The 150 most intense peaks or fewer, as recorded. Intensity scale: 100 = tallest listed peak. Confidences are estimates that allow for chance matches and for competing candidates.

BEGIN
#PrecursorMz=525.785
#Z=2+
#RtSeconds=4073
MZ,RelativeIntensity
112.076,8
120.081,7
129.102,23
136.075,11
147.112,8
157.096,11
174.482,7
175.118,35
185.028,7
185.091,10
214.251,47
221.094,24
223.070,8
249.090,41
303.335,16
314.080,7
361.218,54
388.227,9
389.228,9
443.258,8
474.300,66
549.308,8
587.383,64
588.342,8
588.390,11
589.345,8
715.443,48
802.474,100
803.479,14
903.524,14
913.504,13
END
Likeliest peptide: M[+15.9949]TSQLLSVR
Chance of being right: 99%
Chemical formula: C43H79N13O15S
Calculated mass: 1049.5539 Da
Matched intensity: 69%
Protein match: PC3-like endoprotease variant B (AWC38_SpisGene1692, A0A2B4SW23)
Protein's organism: Stylophora pistillata
Measured neutral mass: 1049.555 Da
Peak labels:
mz,ion
802.47,y7+
474.30,y4+
587.38,y5+
361.22,y3+
715.44,y6+
249.09,b2+
175.12,y1+
221.09,a2+
903.52,y8+
803.48,y7+ M+1
588.39,y5+ M+1
185.09,b2-CH4SO+
443.26,y8-H2O++

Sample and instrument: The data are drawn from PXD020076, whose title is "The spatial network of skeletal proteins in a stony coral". The material is from Stylophora pistillata. The sample: material: skeleton (cleaned skeletal powder); treatment: BS3 cross-linking; extract: EDTA-soluble skeletal organic matrix. Digestion: trypsin. The spectra were recorded on Q Exactive HF.